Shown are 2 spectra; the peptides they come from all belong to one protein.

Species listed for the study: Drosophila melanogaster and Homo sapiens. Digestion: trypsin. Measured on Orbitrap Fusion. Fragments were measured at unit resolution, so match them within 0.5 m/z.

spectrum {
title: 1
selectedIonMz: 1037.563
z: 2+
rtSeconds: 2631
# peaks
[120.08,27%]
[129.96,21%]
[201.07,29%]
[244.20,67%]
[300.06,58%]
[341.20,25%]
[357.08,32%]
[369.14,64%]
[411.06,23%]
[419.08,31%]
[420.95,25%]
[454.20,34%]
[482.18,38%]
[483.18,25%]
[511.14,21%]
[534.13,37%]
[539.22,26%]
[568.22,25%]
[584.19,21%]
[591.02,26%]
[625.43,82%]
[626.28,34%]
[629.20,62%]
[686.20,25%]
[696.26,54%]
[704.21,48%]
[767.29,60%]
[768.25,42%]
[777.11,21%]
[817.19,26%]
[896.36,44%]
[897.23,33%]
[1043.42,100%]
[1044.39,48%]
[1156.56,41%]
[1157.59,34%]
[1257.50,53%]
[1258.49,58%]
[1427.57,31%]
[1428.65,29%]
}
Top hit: ADIFSLGITLFEAAGGGPLPK [high, 99%]
Peaks accounted for: imm. F (120.08), y1-NH3 (129.96), y2 (244.20), b3 (300.06), y3 (357.08), a4 (419.08), y4 (454.20), y5 (511.14), b5 (534.13), y6 (568.22), y7 (625.43), y7 isotope (626.28), b6-H2O or y13++ (629.20), b7-H2O (686.20), y8 (696.26), b7 (704.21), y9 (767.29), b8 (817.19), y10 (896.36), y10 isotope (897.23), y11 (1043.42), y11 isotope (1044.39), y12 (1156.56), y12 isotope (1157.59), y13 (1257.50), y15 (1427.57), y15 isotope (1428.65)

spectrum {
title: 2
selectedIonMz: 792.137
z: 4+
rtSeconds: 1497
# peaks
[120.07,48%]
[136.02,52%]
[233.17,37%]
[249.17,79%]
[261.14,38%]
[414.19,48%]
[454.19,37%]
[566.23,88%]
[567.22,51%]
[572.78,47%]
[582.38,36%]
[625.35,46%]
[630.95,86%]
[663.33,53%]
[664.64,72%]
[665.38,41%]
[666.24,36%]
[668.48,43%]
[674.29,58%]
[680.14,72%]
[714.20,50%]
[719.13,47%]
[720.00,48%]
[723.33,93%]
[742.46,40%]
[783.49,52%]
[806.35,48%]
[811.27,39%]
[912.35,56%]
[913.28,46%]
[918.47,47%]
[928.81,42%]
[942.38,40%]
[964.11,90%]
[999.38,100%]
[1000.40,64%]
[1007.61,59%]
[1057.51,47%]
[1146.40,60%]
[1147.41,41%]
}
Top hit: YIHSNDLVHMDLKPENIFSTMNPNAHK [high, 99%]
Peaks accounted for: imm. F (120.07), imm. Y (136.02), a2 (249.17), b3 (414.19), y5 (566.23), b11++ (663.33), y6 (680.14), b12++ (720.00), y7 (811.27), y8 (912.35), b8 (942.38), y9 (999.38), y9 isotope (1000.40), y10 (1146.40), y10 isotope (1147.41)

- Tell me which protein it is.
  Wee1-like protein kinase (Wee1, P54350, Drosophila melanogaster).

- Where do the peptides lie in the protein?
  YIHSNDLVHMDLKPENIFSTMNPNAHK (351-377), ADIFSLGITLFEAAGGGPLPK (447-467).

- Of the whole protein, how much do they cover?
  Coverage by residue: 48 of 609 (8%).